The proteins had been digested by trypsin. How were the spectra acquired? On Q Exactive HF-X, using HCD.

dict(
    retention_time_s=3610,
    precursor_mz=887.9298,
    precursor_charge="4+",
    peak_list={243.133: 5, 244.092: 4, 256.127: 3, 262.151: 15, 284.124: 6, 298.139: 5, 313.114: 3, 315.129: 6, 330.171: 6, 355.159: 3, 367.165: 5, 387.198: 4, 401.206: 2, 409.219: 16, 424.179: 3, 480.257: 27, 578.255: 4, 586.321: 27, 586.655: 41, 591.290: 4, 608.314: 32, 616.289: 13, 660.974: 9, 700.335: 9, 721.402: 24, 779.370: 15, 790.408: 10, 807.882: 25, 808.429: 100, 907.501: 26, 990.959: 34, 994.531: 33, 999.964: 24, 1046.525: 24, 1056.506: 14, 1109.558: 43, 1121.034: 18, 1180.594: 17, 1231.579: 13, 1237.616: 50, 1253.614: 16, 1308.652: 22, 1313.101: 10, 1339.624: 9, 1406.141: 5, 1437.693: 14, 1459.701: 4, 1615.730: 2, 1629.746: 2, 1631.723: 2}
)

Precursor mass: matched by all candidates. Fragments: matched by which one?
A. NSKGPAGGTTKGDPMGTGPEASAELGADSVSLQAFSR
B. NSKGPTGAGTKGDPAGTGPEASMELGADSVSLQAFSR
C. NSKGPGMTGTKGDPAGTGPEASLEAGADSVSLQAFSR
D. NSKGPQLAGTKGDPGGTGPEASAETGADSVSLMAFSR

Best fit: C

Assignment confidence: firm, 99%
Matched peaks: 262.151 -> y2; 409.219 -> y3; 480.257 -> y4; 608.314 -> y5; 721.402 -> y6; 808.429 -> y7; 907.501 -> y8; 994.531 -> y9; 1109.558 -> y10; 1180.594 -> y11; 1237.616 -> y12; 1308.652 -> y13; 1437.693 -> y14; 387.198 -> b4; 1231.579 -> b13; 616.289 -> b13++; 700.335 -> b15++; 779.370 -> b17++; 807.882 -> b18++; 999.964 -> b22++; 1056.506 -> b23++; 1121.034 -> b24++; 591.290 -> y5-NH3; 990.959 -> b22-H2O++; 1313.101 -> b29-NH3++; 1406.141 -> b31-NH3++; 243.133 -> internal LE; 244.092 -> internal GAD; 256.127 -> internal TGP; 284.124 -> internal DPA; 298.139 -> internal PEA; 315.129 -> internal AGAD; 355.159 -> internal GPEA